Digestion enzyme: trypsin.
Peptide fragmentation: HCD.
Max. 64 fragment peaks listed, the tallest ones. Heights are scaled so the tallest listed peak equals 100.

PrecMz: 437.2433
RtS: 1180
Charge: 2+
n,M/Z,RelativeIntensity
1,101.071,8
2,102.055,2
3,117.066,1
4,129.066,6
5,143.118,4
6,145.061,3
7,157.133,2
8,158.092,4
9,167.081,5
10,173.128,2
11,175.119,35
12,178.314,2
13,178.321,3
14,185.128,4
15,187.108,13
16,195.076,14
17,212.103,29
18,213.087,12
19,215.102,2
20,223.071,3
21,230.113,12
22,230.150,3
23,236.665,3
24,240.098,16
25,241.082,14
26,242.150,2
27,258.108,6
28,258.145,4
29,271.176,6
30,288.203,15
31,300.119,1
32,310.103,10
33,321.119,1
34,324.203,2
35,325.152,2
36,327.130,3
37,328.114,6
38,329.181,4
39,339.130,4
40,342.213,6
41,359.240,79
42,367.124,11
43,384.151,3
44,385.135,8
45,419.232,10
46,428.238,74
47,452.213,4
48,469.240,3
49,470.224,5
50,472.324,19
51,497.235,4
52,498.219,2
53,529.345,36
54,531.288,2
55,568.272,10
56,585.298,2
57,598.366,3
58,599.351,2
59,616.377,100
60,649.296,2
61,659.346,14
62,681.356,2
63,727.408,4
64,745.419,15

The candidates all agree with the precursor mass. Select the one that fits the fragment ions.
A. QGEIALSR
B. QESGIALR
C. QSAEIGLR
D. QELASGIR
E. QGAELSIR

QESGIALR, choice B. The counts of b and y ions that match are 2 for A, 9 for B, 3 for C, 5 for D and 3 for E.

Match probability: 99%
Fragment assignments: y1 = 175.12; y2 = 288.20; y3 = 359.24; y4 = 472.32; y4^2 = 236.67; y5 = 529.35; y6 = 616.38; y7 = 745.42; b2 = 258.11; y1-NH3 = 158.09; y2-NH3 = 271.18; y3-NH3 = 342.21; y6-H2O = 598.37; y6-NH3 = 599.35; y7-H2O = 727.41; b2-H2O = 240.10; b2-NH3 = 241.08; b3-H2O = 327.13; b3-NH3 = 328.11; b4-H2O = 384.15; b4-NH3 = 385.14; b5-H2O = 497.24; b5-NH3 = 498.22; b6-H2O = 568.27; b7-H2O = 681.36; a1 = 101.07; a2 = 230.11; precursor-H2O^2 = 428.24; int(SG-CO) = 117.07; int(SG) = 145.06; int(IA-CO) = 157.13; int(IA) = 185.13; int(GIA) = 242.15; int(SGI) = 258.15; int(SGIA) = 329.18; Imm-E = 102.06